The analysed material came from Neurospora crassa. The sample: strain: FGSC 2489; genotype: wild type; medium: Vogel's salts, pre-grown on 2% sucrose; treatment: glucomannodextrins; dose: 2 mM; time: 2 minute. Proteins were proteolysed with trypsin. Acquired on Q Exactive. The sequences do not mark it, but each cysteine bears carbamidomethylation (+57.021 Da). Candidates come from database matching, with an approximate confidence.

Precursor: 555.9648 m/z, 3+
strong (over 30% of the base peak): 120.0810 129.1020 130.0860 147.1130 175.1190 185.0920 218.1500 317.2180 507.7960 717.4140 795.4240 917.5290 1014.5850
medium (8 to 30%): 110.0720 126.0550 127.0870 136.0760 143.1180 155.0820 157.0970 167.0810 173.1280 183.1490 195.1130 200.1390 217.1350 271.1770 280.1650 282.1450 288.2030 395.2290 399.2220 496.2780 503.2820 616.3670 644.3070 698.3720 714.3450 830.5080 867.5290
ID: GPSPIVTLAWHASSSR (tentative, 60%)
Observed mass: 1664.873 Da
Annotation: 175.1190 -> y1 | 127.0870 -> a2 | 110.0720 -> Imm-H | 155.0820 -> b2 | 644.3070 -> y6